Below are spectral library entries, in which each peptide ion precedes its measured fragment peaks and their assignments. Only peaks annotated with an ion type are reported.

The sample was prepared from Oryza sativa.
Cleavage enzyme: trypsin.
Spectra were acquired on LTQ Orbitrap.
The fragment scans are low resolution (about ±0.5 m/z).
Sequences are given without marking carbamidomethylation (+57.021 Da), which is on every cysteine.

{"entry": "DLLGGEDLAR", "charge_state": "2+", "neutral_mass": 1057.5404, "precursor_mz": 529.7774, "ms2": [[175.18, 22, "y1"], [201.12, 209, "a2"], [229.01, 235, "b2"], [246.23, 32, "y2"], [342.10, 114, "b3"], [371.32, 22, "a4"], [399.26, 93, "b4"], [415.75, 294, "y8(2+)"], [474.32, 70, "y4"], [567.36, 28, "b6-18"], [585.22, 31, "b6"], [603.26, 55, "y5"], [660.40, 243, "y6"], [661.49, 20, "y6 iso1"], [699.38, 33, "y7-18"], [717.43, 999, "y7"], [718.37, 93, "y7 iso1"], [813.38, 28, "b8"], [830.42, 374, "y8"], [831.39, 54, "y8 iso1"], [884.46, 43, "b9"]]}
Estimated probability: 0.99

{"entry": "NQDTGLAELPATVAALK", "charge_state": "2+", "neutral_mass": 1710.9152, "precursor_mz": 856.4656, "ms2": [[331.07, 30, "y3"], [402.23, 47, "y4"], [459.16, 43, "b4"], [498.15, 37, "b5-18"], [501.31, 32, "y5"], [516.24, 24, "b5"], [611.26, 75, "b6-18"], [612.20, 151, "b6-17"], [613.19, 30, "b6-17 iso1"], [629.29, 194, "b6"], [630.41, 27, "b6 iso1"], [682.31, 142, "b7-18"], [683.27, 172, "b7-17"], [684.19, 35, "b7-17 iso1"], [700.31, 175, "b7"], [701.46, 55, "b7 iso1"], [770.48, 999, "y8"], [771.54, 225, "y8 iso1"], [811.39, 105, "b8-18"], [812.33, 163, "b8-17"], [813.30, 22, "b8-17 iso1"], [829.45, 243, "b8"], [830.41, 52, "b8 iso1"], [883.47, 614, "y9"], [924.46, 183, "b9-18"], [925.35, 242, "b9-17"], [926.40, 76, "b9-17 iso1"], [942.35, 367, "b9"], [943.27, 88, "b9 iso1"], [994.58, 19, "y10-18"], [1012.52, 675, "y10"], [1013.52, 168, "y10 iso1"], [1083.58, 598, "y11"], [1084.69, 262, "y11 iso1"], [1196.61, 100, "y12"], [1253.66, 241, "y13"], [1254.81, 61, "y13 iso1"], [1292.51, 22, "b13-18"], [1310.54, 73, "b13"], [1311.62, 22, "b13 iso1"], [1354.72, 115, "y14"], [1355.71, 43, "y14 iso1"]]}
Estimated probability: 0.99

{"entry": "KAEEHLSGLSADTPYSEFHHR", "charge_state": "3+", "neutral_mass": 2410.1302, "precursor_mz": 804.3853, "ms2": [[312.24, 109, "y2"], [449.26, 140, "y3"], [537.01, 510, "y8(2+)"], [587.49, 999, "y9(2+)"], [595.39, 76, "b5"], [596.30, 214, "y4"], [597.40, 49, "y4 iso1"], [619.70, 186, "b12(2+)"], [644.73, 61, "y10(2+)"], [670.51, 256, "b13(2+)"], [708.29, 228, "b6"], [709.41, 57, "b6 iso1"], [719.01, 65, "b14(2+)"], [723.99, 109, "y12(2+)"], [725.26, 131, "y5"], [761.96, 399, "y20(3+)"], [777.41, 80, "b7-18"], [791.58, 96, "b15-18(2+)"], [795.44, 70, "b7"], [812.48, 71, "y6"], [844.09, 112, "b16(2+)"], [852.57, 366, "y15(2+)"], [908.78, 217, "b17(2+) or y16(2+)"], [965.53, 144, "b9"], [966.48, 43, "b9 iso1"], [975.38, 165, "y7"], [976.56, 57, "y7 iso1"], [977.70, 248, "y17(2+)"], [981.80, 81, "b18(2+)"], [1050.55, 256, "b19(2+)"], [1072.54, 657, "y8"], [1073.49, 267, "y8 iso1"], [1110.24, 102, "b20-18(2+)"], [1119.13, 269, "b20(2+)"], [1142.25, 172, "y20(2+)"], [1173.46, 151, "y9"], [1174.58, 50, "y9 iso1"], [1238.50, 516, "b12"], [1239.58, 250, "b12 iso1"], [1288.46, 55, "y10"], [1289.50, 50, "y10 iso1"], [1339.69, 176, "b13"], [1340.61, 91, "b13 iso1"]]}
Estimated probability: 0.99